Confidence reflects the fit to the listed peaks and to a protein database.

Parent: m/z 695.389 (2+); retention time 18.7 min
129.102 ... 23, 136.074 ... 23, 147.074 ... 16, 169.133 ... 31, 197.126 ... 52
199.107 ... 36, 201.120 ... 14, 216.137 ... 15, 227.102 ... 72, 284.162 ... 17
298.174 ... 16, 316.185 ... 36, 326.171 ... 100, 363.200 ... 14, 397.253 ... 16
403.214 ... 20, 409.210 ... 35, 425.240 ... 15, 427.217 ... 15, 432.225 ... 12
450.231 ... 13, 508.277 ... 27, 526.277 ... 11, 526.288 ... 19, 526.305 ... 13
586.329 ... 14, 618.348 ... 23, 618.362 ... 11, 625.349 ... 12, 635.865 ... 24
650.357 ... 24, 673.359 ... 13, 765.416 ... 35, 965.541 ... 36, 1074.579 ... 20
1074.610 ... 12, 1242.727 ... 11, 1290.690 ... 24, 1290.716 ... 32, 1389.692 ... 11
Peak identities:
169.133	a2
197.126	b2
199.107	internal PE-CO
201.120	y2-H2O
216.137	internal SK
227.102	internal PE
284.162	internal SPV
298.174	a3
316.185	y3
326.171	b3
363.200	internal FSK
403.214	y4
425.240	b4
427.217	internal PEVT
450.231	internal FSKS
508.277	b5-H2O
526.288	b5
586.329	b11++
618.348	y6
625.349	b6
635.865	b12++
673.359	internal PEVTVF
765.416	y7
965.541	y9
1074.579	b10
1290.690	y12
Proposed sequence: VPEVTVFSKSPVT
Assignment confidence: very high
Mods: none; Theoretical neutral mass: 1388.7551 Da; Explained intensity: 74%; Bond coverage: 11 of 12; Protein's organism: Homo sapiens

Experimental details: The specimen is from Homo sapiens. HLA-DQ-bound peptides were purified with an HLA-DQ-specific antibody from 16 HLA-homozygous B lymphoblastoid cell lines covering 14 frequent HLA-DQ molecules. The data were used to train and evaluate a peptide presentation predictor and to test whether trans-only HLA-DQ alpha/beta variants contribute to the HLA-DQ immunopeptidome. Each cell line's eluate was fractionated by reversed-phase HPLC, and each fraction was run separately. Sample conditions: run type: fraction series; strain: IHW09061; material: HLA-homozygous B lymphoblastoid cells; medium: RPMI with 15% fetal bovine serum and sodium pyruvate; extract: HLA-DQ-bound peptides (SPVL3 antibody affinity eluate); fraction: RP-HPLC fraction 21. Data were acquired on peptides that had not been treated with a protease. Instrument of acquisition: TripleTOF 5600.